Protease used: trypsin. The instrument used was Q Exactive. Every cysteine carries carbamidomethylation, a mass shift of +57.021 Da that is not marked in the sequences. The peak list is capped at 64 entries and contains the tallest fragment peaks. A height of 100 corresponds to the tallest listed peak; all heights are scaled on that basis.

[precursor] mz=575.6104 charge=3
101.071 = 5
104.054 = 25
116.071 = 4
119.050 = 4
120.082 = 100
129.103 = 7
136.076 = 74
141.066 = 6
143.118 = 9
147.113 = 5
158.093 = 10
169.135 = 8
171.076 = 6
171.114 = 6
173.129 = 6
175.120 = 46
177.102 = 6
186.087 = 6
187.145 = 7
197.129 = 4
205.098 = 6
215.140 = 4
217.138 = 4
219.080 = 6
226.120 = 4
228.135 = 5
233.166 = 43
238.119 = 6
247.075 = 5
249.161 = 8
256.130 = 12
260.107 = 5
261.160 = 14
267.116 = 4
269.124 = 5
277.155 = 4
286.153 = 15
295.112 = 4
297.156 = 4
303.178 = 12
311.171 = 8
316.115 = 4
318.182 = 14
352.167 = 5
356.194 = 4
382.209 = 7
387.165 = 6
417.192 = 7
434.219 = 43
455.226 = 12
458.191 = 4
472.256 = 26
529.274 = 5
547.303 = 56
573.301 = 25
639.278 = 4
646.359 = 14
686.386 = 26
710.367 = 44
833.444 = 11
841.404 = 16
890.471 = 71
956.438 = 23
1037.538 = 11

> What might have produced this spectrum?
* AGLNAGDGIDMYLMQR: near certain, 99%

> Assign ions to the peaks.
101.071: a2, 104.054: imm M, 136.076: imm Y, 143.118: int(GL-CO), 158.093: y1-NH3, 171.114: int(GL), 175.120: y1, 186.087: int(NA), 219.080: int(DM-CO), 228.135: int(LN), 247.075: int(DM), 249.161: int(YL-CO), 260.107: int(MQ), 267.116: int(MY-CO), 277.155: int(YL), 286.153: y2-NH3, 295.112: int(MY), 303.178: y2, 356.194: b4, 417.192: y3-NH3, 434.219: y3, 547.303: y4, 639.278: b8-NH3, 710.367: y5, 841.404: y6, 956.438: y7
Further peaks fit a co-eluting peptide: LFGFLTPAER (2+, m/z 575.82): 261.160: b2, 318.182: b3, 472.256: y4, 573.301: y5, 686.386: y6, 890.471: y8, 1037.538: y9